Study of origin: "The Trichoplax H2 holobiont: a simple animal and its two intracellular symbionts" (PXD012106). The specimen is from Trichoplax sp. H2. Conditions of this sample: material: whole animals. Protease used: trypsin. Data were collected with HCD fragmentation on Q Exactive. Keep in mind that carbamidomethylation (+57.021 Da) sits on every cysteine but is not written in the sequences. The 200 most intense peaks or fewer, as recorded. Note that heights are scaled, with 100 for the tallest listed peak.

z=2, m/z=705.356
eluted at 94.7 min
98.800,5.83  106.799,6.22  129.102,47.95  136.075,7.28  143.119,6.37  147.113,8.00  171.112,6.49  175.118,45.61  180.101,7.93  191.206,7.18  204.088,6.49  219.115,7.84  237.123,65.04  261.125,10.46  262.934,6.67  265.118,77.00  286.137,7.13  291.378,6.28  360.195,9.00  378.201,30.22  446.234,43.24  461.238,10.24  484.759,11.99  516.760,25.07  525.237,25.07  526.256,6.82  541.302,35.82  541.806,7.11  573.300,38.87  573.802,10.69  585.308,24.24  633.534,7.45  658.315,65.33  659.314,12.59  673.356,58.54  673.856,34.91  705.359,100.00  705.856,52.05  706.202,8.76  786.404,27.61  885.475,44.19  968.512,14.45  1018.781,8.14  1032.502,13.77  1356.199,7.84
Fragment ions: 175.118 [y(1)] | 446.234 [y(4)] | 658.315 [y(6)] | 786.404 [y(7)] | 885.475 [y(8)] | 1032.502 [y(9)] | 516.760 [y(9)++] | 573.300 [y(10)++] | 265.118 [b(2)] | 378.201 [b(3)] | 525.237 [b(4)] | 968.512 [y(9)-CH4SO] | 484.759 [y(9)-CH4SO++] | 541.302 [y(10)-CH4SO++] | 360.195 [b(3)-H2O] | 461.238 [b(4)-CH4SO] | 237.123 [a(2)] | 673.356 [prec-CH4SO++] | 705.359 [prec++] | 261.125 [internal-IM[+15.9949]] | 136.075 [imm. Y] | 541.806 [y(10)-CH4SO++ isotope] | 573.802 [y(10)++ isotope] | 659.314 [y(6) isotope] | 673.856 [prec-CH4SO++ isotope] | 705.856 [prec++ isotope]
Shortlist: {"TYIM[+15.9949]VKPDGVDR": 0.99}
Mods: oxidation on M4; Calculated monoisotopic mass: 1408.7021 Da; Share of listed intensity explained: 82%; Backbone bonds with an ion: 7 of 11; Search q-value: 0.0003; Source protein: Nucleoside diphosphate kinase (TRIADDRAFT_49508, B3S5J6); Protein positions: 6-17; Neutral mass: 1408.697 Da